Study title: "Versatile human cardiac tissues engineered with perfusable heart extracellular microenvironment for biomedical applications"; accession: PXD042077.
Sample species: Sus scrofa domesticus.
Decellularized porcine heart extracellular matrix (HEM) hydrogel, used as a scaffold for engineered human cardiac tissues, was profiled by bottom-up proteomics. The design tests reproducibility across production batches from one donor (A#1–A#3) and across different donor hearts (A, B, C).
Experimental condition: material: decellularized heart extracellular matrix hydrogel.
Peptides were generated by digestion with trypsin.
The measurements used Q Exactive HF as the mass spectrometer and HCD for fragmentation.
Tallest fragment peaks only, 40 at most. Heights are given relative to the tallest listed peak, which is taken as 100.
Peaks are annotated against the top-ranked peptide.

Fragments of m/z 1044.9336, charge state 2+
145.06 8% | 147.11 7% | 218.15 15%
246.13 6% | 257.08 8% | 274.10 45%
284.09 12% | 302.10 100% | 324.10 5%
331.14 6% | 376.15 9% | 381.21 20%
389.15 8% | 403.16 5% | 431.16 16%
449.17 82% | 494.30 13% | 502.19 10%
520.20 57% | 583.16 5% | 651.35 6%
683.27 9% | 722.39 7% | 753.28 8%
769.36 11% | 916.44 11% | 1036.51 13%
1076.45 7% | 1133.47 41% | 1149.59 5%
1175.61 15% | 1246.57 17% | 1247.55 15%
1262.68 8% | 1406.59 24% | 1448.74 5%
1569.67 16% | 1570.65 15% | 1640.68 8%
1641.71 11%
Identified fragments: [(145.06, "a1"), (147.11, "y1"), (218.15, "y2"), (274.10, "a2"), (284.09, "b2-H2O"), (302.10, "b2"), (324.10, "internal-YC(+57.02)"), (331.14, "internal-C(+57.02)LG"), (381.21, "y3"), (389.15, "internal-C(+57.02)DL"), (431.16, "b3-H2O"), (449.17, "b3"), (494.30, "y4"), (502.19, "b4-H2O"), (520.20, "b4"), (583.16, "internal-C(+57.02)FC(+57.02)D"), (683.27, "b5"), (769.36, "y6"), (1076.45, "y8"), (1133.47, "y9"), (1246.57, "y10"), (1406.59, "y11"), (1569.67, "y12"), (1640.68, "y13")]
First choice: (+57.02)-DEFAYC(+57.02)LGC(+57.02)FC(+57.02)DLYAK
Confidence: tentative
Runners-up: DE(+57.02)FAYC(+57.02)LGC(+57.02)FC(+57.02)DLYAK (speculative)
Observed mass: 2087.853 Da